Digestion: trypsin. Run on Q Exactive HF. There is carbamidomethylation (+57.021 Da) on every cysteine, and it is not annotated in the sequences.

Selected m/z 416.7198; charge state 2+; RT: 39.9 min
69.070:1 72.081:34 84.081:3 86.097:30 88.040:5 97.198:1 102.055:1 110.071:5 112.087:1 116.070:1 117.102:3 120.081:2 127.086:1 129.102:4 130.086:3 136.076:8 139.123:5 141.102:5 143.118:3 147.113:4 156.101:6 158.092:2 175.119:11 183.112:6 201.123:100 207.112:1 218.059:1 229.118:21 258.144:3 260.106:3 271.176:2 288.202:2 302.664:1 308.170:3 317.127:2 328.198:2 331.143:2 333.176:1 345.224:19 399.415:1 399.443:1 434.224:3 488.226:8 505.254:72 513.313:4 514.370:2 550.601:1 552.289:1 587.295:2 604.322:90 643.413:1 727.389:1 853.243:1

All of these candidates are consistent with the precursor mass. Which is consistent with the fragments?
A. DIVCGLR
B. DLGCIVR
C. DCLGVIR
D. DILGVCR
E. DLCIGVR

A, sequence DIVCGLR. b and y ions matched in the spectrum: 7 for A, 4 for B, 2 for C, 5 for D and 4 for E.

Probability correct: 0.99
Fragment annotation:
ion	m/z
immonium V	72.081
immonium L/I	86.097
a1	88.040
immonium R-NH3	112.087
y1-NH3	158.092
y1	175.119
a2	201.123
int. CG	218.059
b2	229.118
int. VC	260.106
y2-NH3	271.176
y2	288.202
y5^2+	302.664
int. VCG	317.127
y3-NH3	328.198
int. CGL	331.143
y3	345.224
y4	505.254
y5-NH3	587.295
y5	604.322
Likely interfering peptide: GIHPFVYTGEK/3 at m/z 416.55, with y1 147.113, b3 308.170, y3 333.176, y4 434.224, b5 552.289